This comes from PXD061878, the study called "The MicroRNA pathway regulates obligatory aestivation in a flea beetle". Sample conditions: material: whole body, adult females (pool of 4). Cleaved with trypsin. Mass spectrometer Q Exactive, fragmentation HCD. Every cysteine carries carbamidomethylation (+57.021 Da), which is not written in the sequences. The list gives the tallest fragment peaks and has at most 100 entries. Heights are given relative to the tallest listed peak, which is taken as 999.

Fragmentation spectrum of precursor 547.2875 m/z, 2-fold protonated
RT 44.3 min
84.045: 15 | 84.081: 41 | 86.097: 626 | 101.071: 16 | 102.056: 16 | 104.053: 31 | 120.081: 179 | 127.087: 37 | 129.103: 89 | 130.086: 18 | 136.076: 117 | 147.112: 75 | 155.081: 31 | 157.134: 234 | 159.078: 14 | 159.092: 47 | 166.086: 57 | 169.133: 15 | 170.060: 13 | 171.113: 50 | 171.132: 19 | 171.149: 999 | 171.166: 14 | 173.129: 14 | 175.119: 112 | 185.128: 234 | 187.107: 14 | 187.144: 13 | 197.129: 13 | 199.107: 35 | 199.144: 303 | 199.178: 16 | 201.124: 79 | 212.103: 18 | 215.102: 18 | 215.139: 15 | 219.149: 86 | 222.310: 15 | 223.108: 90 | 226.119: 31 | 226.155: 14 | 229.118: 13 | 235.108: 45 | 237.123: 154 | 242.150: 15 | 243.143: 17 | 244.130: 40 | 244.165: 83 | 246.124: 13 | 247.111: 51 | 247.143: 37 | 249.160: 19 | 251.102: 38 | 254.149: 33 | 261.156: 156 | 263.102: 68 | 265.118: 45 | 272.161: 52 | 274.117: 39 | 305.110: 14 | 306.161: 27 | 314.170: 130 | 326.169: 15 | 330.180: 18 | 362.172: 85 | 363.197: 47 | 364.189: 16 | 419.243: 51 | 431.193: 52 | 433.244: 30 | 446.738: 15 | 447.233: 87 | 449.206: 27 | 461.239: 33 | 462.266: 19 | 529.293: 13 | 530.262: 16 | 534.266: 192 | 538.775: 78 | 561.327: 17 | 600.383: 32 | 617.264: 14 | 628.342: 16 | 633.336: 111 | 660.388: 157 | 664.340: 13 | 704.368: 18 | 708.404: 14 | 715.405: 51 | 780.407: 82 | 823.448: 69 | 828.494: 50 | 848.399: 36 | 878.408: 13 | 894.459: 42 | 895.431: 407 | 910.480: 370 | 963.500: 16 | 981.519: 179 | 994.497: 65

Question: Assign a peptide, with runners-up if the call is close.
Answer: VVDFVSWNK
Probability correct: 0.99

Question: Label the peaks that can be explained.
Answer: imm. K-NH3 at 84.081 | imm. F at 120.081 | y1-H2O+ at 129.103 | y1-NH3+ at 130.086 | y1+ at 147.112 | imm. W at 159.092 | a2+ at 171.149 | internal VS at 187.107 | b2+ at 199.144 | internal VD at 215.102 | internal FV-CO at 219.149 | internal DF-CO at 235.108 | y2-H2O+ at 243.143 | y2-NH3+ at 244.130 | internal SW-CO at 246.124 | internal FV at 247.143 | y2+ at 261.156 | internal DF at 263.102 | internal SW at 274.117 | b3+ at 314.170 | internal VDF at 362.172 | a4+ at 433.244 | y3+ at 447.233 | internal DFVS at 449.206 | b4+ at 461.239 | y4+ at 534.266 | parent-NH3++ at 538.775 | y5+ at 633.336 | y6+ at 780.407 | y7-NH3+ at 878.408 | y7+ at 895.431 | y8+ at 994.497